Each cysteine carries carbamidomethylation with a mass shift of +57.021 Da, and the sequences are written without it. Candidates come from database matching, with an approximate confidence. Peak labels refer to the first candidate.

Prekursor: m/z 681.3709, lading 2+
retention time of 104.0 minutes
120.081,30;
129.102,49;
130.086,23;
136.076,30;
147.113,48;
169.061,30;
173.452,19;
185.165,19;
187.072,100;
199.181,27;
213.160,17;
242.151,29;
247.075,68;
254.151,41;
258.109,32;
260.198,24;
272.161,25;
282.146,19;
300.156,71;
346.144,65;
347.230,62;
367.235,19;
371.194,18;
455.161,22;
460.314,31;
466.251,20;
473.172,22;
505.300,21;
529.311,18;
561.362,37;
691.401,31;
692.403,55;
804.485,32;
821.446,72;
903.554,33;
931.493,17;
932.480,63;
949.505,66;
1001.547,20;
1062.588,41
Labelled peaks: 147.113 = y1+, 260.198 = y2+, 347.230 = y3+, 460.314 = y4+, 561.362 = y5+, 692.403 = y6+, 821.446 = y7+, 949.505 = y8+, 1062.588 = y9+, 187.072 = b2+, 300.156 = b3+, 129.102 = y1-H2O+, 130.086 = y1-NH3+, 931.493 = y8-H2O+, 932.480 = y8-NH3+, 466.251 = y8-H2O++, 169.061 = b2-H2O+, 282.146 = b3-H2O+, 272.161 = a3+, 242.151 = internal IQ, 258.109 = internal QE, 371.194 = internal IQE
Rank 1: EGIIQEMTLSIK
Reliability: 99%
Formula: C59H104N14O20S; Calculated monoisotopic mass: 1360.7272 Da; Mass error: +0.0 ppm; Explained intensity: 64%; Bonds covered: 10 of 11; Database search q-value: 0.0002; Source protein: AbgT transporter family (ydaH, D5RD76); Position in protein: 60-71; Precursor neutral mass: 1360.727 Da
Likely interfering peptide: MDVIVISVGSLTK (2+), giving 247.075 = b2+, 346.144 = b3+, 505.300 = y5+, 691.401 = y7+, 804.485 = y8+, 903.554 = y9+

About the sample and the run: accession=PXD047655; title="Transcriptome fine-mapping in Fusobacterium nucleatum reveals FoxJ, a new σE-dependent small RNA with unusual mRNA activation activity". The material is from Fusobacterium nucleatum subsp. nucleatum ATCC 23726. Conditions of this sample: strain: ATCC 23726; material: cells; genome: NZ_CP028109.1. The digesting enzyme was trypsin. The instrument was Orbitrap Fusion, and the fragmentation method was HCD.